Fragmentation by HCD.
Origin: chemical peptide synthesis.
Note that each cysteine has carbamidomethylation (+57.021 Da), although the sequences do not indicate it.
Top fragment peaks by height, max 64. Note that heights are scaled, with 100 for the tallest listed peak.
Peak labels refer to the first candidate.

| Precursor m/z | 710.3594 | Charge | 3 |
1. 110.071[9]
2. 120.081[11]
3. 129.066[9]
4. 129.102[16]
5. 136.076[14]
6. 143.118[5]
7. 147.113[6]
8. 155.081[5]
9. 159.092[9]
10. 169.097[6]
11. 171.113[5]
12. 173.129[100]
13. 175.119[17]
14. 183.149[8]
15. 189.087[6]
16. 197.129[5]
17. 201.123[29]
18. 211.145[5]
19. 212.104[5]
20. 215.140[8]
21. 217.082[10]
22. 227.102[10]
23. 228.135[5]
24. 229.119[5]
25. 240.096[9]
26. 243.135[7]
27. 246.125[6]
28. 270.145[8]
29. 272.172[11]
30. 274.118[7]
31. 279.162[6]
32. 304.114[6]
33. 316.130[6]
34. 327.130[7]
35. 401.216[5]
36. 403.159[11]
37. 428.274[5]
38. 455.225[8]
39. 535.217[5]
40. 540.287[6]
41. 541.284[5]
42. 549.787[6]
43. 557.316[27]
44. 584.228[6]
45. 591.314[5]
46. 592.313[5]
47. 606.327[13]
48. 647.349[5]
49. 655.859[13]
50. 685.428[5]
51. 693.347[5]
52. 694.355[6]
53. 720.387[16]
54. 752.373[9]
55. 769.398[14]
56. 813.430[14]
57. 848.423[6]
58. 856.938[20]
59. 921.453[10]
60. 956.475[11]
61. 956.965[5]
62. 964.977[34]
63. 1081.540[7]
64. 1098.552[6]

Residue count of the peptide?
A total of 18 residues.

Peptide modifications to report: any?
No, nothing to report.

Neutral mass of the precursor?
The m/z less the proton mass (1.00728), all multiplied by 3, is 2128.056 Da.

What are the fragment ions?
175.119 y1, 272.172 y2, 428.274 y3, 557.316 y4, 279.162 y4++, 769.398 y6, 1098.552 y9, 549.787 y9++, 606.327 y10++, 655.859 y11++, 720.387 y12++, 813.430 y13++, 856.938 y14++, 921.453 y15++, 964.977 y16++, 201.123 b2, 540.287 y4-NH3, 752.373 y6-NH3, 1081.540 y9-NH3, 647.349 y11-NH3++, 848.423 y14-NH3++, 956.475 y16-NH3++, 270.145 b3-H2O, 173.129 a2, 189.087 internal-SE-CO, 217.082 internal-SE, 228.135 internal-IN, 229.119 internal-EV, 246.125 internal-SW-CO, 274.118 internal-SW, 304.114 internal-SES, 316.130 internal-WE, 403.159 internal-ESW, 159.092 imm(W)

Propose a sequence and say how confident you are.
{"SLSESWEVINSKPDERPR": "99%"}